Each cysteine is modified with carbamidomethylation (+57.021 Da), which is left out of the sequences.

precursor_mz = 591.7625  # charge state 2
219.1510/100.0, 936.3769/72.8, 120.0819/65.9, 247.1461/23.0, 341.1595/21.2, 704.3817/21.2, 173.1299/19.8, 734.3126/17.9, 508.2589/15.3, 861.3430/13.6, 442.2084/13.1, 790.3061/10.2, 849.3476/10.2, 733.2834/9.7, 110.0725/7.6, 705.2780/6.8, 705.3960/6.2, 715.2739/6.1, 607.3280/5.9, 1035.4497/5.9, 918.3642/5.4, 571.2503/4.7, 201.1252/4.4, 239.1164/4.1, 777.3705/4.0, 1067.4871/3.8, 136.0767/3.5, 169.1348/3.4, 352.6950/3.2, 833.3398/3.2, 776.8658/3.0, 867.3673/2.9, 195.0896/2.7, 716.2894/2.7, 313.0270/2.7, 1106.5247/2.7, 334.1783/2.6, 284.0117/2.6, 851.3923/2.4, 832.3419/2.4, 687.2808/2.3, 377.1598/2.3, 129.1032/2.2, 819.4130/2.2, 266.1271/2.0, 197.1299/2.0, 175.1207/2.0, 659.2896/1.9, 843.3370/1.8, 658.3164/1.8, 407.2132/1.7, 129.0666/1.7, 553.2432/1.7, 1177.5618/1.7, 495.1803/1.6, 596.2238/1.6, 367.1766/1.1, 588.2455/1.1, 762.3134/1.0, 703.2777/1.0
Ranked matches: {"FVSDYETHGAG": 0.99}
PTMs: none
Mass error: +9.7 ppm
Source protein: Neuropilin-1 (NRP1, O14786)
Protein's organism: Homo sapiens
Order taken from the database: H8-G11
Matched peaks: {"341.16": "y4", "442.21": "y5", "571.25": "y6", "734.31": "y7", "849.35": "y8", "936.38": "y9", "1035.45": "y10", "247.15": "b2", "334.18": "b3", "129.07": "y2-H2O", "553.24": "y6-H2O", "918.36": "y9-H2O", "219.15": "a2", "195.09": "int(HG)", "239.12": "int(TH)", "266.13": "int(HGA)", "367.18": "int(THGA)", "110.07": "Imm-H", "120.08": "Imm-F", "136.08": "Imm-Y"}

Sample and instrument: Origin (species): Homo sapiens. The method of fragmentation was HCD.